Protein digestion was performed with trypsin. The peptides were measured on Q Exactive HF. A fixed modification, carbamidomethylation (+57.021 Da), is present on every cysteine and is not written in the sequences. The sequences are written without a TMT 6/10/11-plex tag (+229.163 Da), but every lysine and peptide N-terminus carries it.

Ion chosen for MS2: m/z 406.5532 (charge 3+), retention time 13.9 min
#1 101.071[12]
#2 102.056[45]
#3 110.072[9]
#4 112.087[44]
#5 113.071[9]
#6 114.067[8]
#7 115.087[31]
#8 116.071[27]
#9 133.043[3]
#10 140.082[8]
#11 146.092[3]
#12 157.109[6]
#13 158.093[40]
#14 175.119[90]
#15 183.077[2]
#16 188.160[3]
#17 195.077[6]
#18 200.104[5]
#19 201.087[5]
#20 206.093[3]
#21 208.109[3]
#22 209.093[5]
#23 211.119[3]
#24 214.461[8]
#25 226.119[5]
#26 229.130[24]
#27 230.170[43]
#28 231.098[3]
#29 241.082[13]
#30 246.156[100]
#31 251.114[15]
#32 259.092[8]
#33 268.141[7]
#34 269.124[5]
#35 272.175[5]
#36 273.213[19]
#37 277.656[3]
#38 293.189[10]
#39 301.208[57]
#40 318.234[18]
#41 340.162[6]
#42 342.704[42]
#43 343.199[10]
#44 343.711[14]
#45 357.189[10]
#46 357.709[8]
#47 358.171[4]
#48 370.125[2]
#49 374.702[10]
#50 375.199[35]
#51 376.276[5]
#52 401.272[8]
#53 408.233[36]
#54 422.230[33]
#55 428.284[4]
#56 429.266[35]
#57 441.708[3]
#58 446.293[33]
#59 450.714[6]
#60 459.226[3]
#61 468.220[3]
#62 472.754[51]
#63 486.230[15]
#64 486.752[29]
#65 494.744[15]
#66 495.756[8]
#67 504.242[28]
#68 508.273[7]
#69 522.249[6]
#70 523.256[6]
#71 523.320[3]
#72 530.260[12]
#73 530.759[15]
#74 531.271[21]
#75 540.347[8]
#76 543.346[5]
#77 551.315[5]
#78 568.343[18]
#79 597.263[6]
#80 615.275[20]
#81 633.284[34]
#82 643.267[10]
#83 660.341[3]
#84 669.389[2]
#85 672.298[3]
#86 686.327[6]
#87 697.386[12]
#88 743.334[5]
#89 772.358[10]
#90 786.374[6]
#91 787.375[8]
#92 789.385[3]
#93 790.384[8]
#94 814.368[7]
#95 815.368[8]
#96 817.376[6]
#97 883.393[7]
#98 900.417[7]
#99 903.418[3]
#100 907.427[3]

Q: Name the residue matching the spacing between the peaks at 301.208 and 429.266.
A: Gap: 128.058 | Match: glutamine (Q) | Residue mass: 128.059

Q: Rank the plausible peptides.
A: AQREEEAR (almost certain)

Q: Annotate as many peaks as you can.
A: 101.071: immonium Q, 102.056: immonium E, 112.087: immonium R-NH3, 157.109: y1-H2O, 158.093: y1-NH3, 175.119: y1, 183.077: internal-EA-H2O, 201.087: internal-EA, 229.130: y2-NH3, 230.170: cleaved tag, 231.098: internal-EE-CO, 241.082: internal-EE-H2O, 246.156: y2, 259.092: internal-EE, 273.213: a1, 293.189: b3(2+), 301.208: b1, 357.189: y3-H2O, 357.709: b4(2+), 358.171: y3-NH3, 375.199: y3, 401.272: a2, 422.230: b5(2+), 429.266: b2, 450.714: y7-NH3(2+), 459.226: y7(2+), 486.230: y4-H2O, 486.752: b6(2+), 504.242: y4, 568.343: b3-NH3, 615.275: y5-H2O, 633.284: y5, 697.386: b4-NH3, 772.358: y6-NH3, 789.385: y6, 900.417: y7-NH3

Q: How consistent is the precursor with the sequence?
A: The deviation from the calculated m/z of 406.5527 is +1.2 ppm.

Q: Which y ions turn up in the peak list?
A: y1, y2, y3, y4, y5, y6 and y7.

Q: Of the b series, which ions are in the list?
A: b1, b2, b3, b4, b5 and b6.

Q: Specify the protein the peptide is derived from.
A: Hsc70-interacting protein (St13, Q99L47), residues 263 to 270.